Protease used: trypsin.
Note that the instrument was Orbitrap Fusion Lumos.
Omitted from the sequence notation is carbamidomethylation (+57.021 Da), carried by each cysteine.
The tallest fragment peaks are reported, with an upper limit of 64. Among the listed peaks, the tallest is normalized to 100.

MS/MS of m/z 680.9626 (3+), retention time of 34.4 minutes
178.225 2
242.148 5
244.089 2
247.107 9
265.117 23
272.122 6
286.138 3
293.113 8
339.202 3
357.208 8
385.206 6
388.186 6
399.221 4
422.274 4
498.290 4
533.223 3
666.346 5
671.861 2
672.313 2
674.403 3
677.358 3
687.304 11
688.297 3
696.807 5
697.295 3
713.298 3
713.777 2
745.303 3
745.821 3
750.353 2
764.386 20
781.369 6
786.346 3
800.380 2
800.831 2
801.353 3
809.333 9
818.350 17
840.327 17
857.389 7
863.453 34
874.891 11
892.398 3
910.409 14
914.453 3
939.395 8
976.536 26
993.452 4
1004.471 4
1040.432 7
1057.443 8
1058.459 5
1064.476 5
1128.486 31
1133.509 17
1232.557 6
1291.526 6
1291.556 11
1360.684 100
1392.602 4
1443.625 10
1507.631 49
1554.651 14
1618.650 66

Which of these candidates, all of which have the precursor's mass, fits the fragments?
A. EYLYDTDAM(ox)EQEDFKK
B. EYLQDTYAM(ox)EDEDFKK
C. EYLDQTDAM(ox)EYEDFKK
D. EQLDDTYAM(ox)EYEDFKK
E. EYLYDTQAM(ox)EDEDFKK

It is B, EYLQDTYAM(ox)EDEDFKK. Tally of matched b and y ions: 5 for A, 13 for B, 8 for C, 3 for D and 9 for E.

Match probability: 0.99
Fragment annotation:
- 422.274: y(3)
- 666.346: y(5)
- 781.369: y(6)
- 910.409: y(7)
- 1057.443: y(8)
- 1128.486: y(9)
- 1291.556: y(10)
- 1392.602: y(11)
- 696.807: y(11)++
- 1507.631: y(12)
- 818.350: y(13)++
- 874.891: y(14)++
- 293.113: b(2)
- 892.398: y(7)-H2O
- 993.452: y(8)-CH4SO
- 1040.432: y(8)-NH3
- 688.297: y(11)-NH3++
- 1443.625: y(12)-CH4SO
- 745.303: y(12)-H2O++
- 1618.650: y(13)-NH3
- 786.346: y(13)-CH4SO++
- 809.333: y(13)-H2O++
- 388.186: b(3)-H2O
- 265.117: a(2)
- 242.148: int(LQ)